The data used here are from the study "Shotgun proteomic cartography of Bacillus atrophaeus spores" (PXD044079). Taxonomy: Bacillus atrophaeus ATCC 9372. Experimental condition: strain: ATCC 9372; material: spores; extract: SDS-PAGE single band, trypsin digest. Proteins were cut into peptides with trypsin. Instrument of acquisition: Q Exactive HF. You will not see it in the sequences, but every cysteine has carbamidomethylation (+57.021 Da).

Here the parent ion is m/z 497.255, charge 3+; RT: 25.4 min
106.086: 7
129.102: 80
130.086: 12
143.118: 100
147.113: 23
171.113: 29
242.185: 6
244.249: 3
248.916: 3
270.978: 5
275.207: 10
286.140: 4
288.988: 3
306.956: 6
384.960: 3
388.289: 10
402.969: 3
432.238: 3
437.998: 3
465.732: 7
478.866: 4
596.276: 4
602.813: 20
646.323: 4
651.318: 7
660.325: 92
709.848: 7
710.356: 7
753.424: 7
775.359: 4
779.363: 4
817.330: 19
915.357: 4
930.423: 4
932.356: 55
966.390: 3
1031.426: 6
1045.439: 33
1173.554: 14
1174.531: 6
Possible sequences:
1. AVDAERETDDLKK (prob. 99%)
Modifications: none | Elemental formula: C61H104N18O25 | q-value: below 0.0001 | Precursor neutral mass: 1488.743 Da | Stretches of unproven order: A1-V2, A4-D10
Peak labels:
ion	m/z
y1-H2O	129.102
y1-NH3	130.086
a2	143.118
y1	147.113
b2	171.113
internal LK	242.185
y2	275.207
b3	286.140
y3	388.289
y10++	602.813
y11-H2O++	651.318
y11++	660.325